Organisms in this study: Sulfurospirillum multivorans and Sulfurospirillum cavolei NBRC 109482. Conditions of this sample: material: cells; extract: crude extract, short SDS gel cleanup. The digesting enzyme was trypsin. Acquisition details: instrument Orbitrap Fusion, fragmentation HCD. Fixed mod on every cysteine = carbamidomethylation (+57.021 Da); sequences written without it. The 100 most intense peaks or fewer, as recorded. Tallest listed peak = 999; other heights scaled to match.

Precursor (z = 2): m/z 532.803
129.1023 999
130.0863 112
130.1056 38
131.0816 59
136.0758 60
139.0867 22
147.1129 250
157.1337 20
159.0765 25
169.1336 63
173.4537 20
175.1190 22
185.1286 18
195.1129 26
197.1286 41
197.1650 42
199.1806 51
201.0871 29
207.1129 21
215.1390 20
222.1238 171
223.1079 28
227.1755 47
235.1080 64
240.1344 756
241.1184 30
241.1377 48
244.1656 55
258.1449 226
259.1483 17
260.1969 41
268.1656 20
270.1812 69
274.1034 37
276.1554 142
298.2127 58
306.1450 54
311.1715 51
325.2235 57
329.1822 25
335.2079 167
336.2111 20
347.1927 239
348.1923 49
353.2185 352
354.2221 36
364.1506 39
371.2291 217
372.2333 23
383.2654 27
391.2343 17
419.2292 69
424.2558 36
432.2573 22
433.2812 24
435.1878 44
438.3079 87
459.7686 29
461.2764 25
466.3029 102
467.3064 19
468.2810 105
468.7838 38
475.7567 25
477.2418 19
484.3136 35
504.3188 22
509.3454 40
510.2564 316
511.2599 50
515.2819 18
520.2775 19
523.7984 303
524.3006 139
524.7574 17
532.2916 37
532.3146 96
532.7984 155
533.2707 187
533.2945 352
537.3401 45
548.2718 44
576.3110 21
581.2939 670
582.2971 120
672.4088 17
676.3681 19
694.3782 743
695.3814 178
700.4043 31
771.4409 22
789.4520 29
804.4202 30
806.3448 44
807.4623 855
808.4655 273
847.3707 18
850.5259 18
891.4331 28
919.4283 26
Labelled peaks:
ion	m/z
y1-H2O	129.10
y1-NH3	130.09
y1-H2O isotope	130.11
imm. Y	136.08
y1	147.11
LA-CO internal	157.13
LA internal	185.13
LL-CO internal	199.18
AE internal	201.09
AY-CO internal	207.11
LL internal	227.18
AY internal	235.11
b2-H2O	240.13
b2-NH3	241.12
b2-H2O isotope	241.14
b2	258.14
b2 isotope	259.15
y2	276.16
LLA internal	298.21
AYA internal	306.15
y3-H2O	329.18
y3	347.19
LAY internal	348.19
b3-H2O	353.22
b3-H2O isotope	354.22
YAE internal	364.15
b3	371.23
b3 isotope	372.23
LAYA internal	419.23
AYAE internal	435.19
y8-NH3++	459.77
LLAY internal	461.28
b4-H2O	466.30
b4-H2O isotope	467.31
y8++	468.28
y8++ isotope	468.78
b4	484.31
y4	510.26
y4 isotope	511.26
parent-H2O++	523.80
parent-H2O++ isotope	524.30
b5-H2O	537.34
y5	581.29
y5 isotope	582.30
y6-H2O	676.37
y6	694.38
y6 isotope	695.38
b6-H2O	700.40
b7-H2O	771.44
b7	789.45
y7	807.46
y7 isotope	808.47
Peptide matches:
1) EKLLAYAEK, probability 0.99
Modified residues: none | Elemental formula: C49H81N11O15 | Share of listed intensity explained: 77% | Backbone bonds with an ion: 8 of 8 | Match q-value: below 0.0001 | Protein's organism: Sulfurospirillum multivorans | Residues the ladder does not order: none